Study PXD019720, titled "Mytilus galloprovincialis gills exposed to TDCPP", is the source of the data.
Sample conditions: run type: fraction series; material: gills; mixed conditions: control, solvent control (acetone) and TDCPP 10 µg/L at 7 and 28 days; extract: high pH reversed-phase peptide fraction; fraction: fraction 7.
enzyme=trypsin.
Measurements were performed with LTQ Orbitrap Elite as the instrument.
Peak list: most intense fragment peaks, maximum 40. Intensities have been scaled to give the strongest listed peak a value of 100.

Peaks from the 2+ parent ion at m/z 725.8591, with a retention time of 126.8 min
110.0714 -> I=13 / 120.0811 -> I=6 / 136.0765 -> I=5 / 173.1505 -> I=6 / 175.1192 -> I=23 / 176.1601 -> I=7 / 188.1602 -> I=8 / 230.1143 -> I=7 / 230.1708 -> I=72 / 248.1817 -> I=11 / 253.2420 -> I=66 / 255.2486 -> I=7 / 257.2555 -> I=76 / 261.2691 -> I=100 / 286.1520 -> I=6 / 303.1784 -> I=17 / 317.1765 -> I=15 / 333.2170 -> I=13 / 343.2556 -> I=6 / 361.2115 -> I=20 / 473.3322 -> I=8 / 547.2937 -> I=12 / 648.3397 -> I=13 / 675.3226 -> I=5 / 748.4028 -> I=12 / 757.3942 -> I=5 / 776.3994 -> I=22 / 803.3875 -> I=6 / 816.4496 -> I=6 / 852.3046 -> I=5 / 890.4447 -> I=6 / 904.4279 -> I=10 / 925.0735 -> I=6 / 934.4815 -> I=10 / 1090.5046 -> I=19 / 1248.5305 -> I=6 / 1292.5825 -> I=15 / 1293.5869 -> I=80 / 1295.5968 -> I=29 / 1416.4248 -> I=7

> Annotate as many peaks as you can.
175.12 → y1+
230.17 → intact tag
286.15 → y2-NH3+
303.18 → y2+
333.22 → a1+
361.21 → b1+
547.29 → b2+
648.34 → b3+
675.32 → y5+
748.40 → a4+
776.40 → b4+
803.39 → y6+
904.43 → y7+
1090.50 → y8+

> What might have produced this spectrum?
(+229.16)-MWTQWGEQR (high, 99%)

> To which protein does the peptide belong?
ER-derived vesicles protein (MGAL_10B086862, A0A8B6DHY5), residues 45 to 53.